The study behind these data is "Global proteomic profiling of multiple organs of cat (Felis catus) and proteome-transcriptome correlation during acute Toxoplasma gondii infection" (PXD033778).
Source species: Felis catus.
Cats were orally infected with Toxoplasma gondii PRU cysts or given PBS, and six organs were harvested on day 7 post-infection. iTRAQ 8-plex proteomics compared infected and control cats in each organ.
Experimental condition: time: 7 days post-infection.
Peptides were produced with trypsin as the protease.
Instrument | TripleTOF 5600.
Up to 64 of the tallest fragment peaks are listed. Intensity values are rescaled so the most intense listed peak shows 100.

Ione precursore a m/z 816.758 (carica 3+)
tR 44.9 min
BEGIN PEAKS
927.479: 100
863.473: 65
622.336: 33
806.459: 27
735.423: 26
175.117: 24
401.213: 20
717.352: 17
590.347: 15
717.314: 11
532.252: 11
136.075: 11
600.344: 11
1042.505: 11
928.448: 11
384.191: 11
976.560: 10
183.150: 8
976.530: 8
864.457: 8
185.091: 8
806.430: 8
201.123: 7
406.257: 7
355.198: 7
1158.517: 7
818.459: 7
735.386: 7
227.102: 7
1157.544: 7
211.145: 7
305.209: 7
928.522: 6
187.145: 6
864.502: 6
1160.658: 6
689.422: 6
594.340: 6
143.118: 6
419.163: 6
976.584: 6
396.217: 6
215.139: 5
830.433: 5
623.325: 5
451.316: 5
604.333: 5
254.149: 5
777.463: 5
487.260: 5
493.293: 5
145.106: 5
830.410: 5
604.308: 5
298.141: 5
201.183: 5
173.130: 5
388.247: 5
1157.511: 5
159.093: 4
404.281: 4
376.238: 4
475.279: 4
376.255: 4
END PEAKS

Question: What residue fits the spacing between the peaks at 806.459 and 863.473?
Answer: That is a gap of 57.014, so it matches glycine (G) (residue mass 57.021).

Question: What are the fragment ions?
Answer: 175.117 [y1]; 401.213 [y3]; 532.252 [y4]; 830.410 [y7]; 927.479 [y8]; 1042.505 [y9]; 1157.511 [y10]; 406.257 [b1]; 493.293 [b2]; 622.336 [b3]; 735.423 [b4]; 806.459 [b5]; 863.473 [b6]; 976.560 [b7]; 384.191 [y3-NH3]; 475.279 [b2-H2O]; 604.333 [b3-H2O]; 1160.658 [b9-H2O]; 594.340 [a3]; 183.150 [internal-PL-CO]; 187.145 [internal-IT-CO]; 211.145 [internal-PL]; 215.139 [internal-IT]; 227.102 [internal-PE]; 305.209 [tag ion]

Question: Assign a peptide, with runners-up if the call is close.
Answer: [+304.2054]-TSELAGITTLDDPLGQMPER
Certainty: 0.99

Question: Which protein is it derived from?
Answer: Myeloid differentiation primary response protein MyD88 (MYD88, A0ABI7WPI4), residues 141 to 160.

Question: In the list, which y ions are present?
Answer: y1, y3, y4, y7, y8, y9 and y10.